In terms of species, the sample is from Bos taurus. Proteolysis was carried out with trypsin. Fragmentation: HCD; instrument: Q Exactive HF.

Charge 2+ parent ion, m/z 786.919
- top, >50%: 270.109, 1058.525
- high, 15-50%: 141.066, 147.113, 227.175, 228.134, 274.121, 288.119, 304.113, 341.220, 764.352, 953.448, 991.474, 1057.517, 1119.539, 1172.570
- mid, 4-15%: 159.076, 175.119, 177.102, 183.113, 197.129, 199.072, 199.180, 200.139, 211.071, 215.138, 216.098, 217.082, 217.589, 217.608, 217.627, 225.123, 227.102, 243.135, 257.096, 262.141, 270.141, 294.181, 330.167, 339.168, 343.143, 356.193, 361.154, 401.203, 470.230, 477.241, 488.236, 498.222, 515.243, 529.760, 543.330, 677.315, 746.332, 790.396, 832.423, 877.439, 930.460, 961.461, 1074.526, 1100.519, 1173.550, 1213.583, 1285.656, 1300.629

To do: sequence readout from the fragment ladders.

The uncharged mass of the precursor at m/z 786.919 (2+) is 1571.823 Da.

Series: y; read from: C-terminus; start: water plus a proton (19.018):
y1 175.119: +156.101 = R
y(n) 477.241: +302.122 = a gap that this step does not resolve
y(n) 677.315: +200.074 = a gap that may be A + E (this step gives no order)
y(n) 764.352: +87.037 = S
y(n) 877.439: +113.087 = L/I
y(n) 991.474: +114.035 = N
y(n) 1119.539: +128.065 = Q
Delta mass, final y ion to intact peptide (MH+): 453.29 = a gap that this step does not resolve

b ions in order from the N-terminus, measured from a proton (1.007):
b2 227.175: +226.168 = maybe L/I + L/I
b3 341.220: +114.045 = N

Joining the ladders at b 341.220 and y 1119.539: 113.08 = L/I

These steps get as far as (226.168 Da)NLQNLS(200.074 Da)(302.122 Da)R, leaving the gaps open. Leu and Ile weigh the same, so both are written L.

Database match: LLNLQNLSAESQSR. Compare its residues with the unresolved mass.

- LL: calculated 226.168, observed 226.168
- AE: calculated 200.080, observed 200.074
- SQS: calculated 302.123, observed 302.122
Its calculated mass is 1571.827 Da, and the precursor gives 1571.823.

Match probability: 99%
Annotated peaks: 175.119 = y1, 199.180 = a2, 227.175 = b2, 341.220 = b3, 477.241 = y4, 677.315 = y6, 764.352 = y7, 877.439 = y8, 991.474 = y9, 1119.539 = y10